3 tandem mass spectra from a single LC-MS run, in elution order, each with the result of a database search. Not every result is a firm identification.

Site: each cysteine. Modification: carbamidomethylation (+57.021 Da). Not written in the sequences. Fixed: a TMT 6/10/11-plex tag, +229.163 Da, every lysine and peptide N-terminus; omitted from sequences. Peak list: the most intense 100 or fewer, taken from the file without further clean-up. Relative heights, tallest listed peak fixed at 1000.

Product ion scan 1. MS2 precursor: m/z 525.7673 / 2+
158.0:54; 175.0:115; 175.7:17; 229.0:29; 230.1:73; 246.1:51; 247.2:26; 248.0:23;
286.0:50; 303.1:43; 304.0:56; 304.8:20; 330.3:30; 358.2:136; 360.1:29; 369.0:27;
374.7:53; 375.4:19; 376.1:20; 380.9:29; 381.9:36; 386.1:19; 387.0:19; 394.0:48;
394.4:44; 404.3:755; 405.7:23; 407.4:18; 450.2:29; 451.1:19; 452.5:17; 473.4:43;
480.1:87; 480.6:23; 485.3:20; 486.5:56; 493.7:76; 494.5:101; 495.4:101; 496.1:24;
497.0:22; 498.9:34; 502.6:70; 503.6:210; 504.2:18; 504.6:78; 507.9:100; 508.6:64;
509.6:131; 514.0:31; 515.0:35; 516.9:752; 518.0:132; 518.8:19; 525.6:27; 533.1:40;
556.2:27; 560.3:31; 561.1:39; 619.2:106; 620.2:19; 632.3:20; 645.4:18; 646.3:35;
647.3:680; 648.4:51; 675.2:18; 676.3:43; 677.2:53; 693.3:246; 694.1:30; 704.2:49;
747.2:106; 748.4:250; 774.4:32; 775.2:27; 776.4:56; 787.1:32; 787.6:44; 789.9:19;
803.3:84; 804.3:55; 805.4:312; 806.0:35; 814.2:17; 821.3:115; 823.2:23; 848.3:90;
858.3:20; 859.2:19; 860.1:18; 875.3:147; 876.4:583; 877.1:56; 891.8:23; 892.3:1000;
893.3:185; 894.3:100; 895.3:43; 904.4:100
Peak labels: 175.0 y1, 246.1 y2, 303.1 y3, 330.3 a1, 358.2 b1, 404.3 y4, 516.9 precursor-H2O^2+, 619.2 a3, 647.3 b3, 648.4 b3 iso1, 693.3 y6, 694.1 y6 iso1, 748.4 b4, 805.4 b5, 876.4 b6
Putative peptide: QCETGAR
Estimated confidence: secure
Alternatives: nothing close
Calculated mass: 1049.5127 Da
Explained intensity: 45%
Measured neutral mass: 1049.520 Da
Termini: one end was not made by the enzyme

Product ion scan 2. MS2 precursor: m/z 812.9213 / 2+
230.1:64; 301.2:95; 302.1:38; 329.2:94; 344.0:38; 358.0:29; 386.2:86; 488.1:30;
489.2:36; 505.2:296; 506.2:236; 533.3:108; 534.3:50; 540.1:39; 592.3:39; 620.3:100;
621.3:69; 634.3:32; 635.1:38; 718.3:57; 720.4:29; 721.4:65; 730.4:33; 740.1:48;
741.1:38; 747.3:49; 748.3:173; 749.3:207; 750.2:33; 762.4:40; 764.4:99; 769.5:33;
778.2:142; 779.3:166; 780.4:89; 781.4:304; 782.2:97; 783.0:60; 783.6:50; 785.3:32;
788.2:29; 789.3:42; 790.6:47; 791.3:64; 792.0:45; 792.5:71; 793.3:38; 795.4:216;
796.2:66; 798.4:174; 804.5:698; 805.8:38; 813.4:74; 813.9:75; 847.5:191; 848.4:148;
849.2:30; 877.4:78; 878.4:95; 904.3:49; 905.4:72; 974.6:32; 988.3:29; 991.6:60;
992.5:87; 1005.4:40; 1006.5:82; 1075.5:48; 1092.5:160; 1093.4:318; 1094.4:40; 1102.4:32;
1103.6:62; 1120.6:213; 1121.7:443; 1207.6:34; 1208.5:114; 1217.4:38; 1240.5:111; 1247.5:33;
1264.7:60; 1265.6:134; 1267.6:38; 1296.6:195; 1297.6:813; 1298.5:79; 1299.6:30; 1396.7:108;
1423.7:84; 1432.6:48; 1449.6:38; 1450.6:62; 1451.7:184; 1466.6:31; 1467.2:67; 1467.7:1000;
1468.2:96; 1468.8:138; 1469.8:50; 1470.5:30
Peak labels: 301.2 a1, 329.2 b1, 386.2 b2, 488.1 y4-NH3, 505.2 y4, 533.3 b3, 534.3 b3 iso1, 592.3 a4, 620.3 b4, 634.3 y5, 720.4 a5, 721.4 y6, 730.4 b5-H2O, 748.3 b5, 778.2 y7, 847.5 b6, 877.4 y8, 974.6 b8-NH3, 991.6 b8, 1005.4 y9, 1075.5 y10-NH3, 1092.5 y10, 1103.6 b9-NH3, 1120.6 b9, 1207.6 b10, 1247.5 b11-NH3, 1264.7 b11, 1296.6 y12, 1432.6 b12-H2O, 1450.6 b12
Putative peptide: VGFSQVGSESGWR
Estimated confidence: secure
Alternatives: nothing close
Calculated mass: 1623.8208 Da
Explained intensity: 25%
Measured neutral mass: 1623.828 Da
Termini: one end was not made by the enzyme

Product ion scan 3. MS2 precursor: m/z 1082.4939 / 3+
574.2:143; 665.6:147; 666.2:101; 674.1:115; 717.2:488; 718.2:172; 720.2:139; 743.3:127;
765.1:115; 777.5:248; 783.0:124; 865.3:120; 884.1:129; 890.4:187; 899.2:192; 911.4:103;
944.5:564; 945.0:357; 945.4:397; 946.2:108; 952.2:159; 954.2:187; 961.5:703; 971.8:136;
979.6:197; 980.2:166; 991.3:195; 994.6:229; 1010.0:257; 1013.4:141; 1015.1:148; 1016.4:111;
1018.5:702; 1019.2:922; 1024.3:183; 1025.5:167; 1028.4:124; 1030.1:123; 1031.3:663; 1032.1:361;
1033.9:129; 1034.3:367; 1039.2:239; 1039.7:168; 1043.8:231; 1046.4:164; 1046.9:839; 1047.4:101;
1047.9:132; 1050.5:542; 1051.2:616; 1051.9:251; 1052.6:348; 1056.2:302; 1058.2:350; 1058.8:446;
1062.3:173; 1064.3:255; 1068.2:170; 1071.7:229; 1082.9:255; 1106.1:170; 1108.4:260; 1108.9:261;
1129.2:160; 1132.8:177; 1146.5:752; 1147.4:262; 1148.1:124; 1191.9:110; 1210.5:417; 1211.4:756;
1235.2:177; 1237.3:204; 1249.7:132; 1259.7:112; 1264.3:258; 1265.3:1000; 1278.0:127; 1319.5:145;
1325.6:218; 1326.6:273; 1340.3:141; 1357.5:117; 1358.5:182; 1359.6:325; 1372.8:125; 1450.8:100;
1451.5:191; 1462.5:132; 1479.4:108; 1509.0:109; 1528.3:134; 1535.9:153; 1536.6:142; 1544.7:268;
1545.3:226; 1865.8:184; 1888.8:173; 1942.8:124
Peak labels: 717.2 b5, 718.2 b5 iso1, 720.2 y4, 777.5 y5, 944.5 y15^2+, 1013.4 b8-H2O, 1018.5 b17^2+, 1031.3 b8, 1046.9 b18^2+, 1050.5 y17^2+, 1108.4 y18^2+, 1146.5 b9, 1147.4 b9 iso1, 1210.5 y9, 1235.2 b21^2+, 1259.7 b10, 1265.3 y21^2+, 1358.5 b11, 1451.5 y25^2+, 1462.5 y11
Putative peptide: DGAEDAQDDLVPSIQDDGCESGACKI with a sodium ion in place of a proton (+21.982 Da); the site is not settled
Estimated confidence: uncertain
Alternatives: nothing close
Measured neutral mass: 3244.460 Da

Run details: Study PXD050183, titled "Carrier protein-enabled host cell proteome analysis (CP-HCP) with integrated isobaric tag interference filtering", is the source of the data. The origin of the sample is Escherichia coli. Proteins were digested with trypsin. Instrument: Orbitrap Fusion (fragmentation by CID). Fragment tolerance: 0.5 m/z.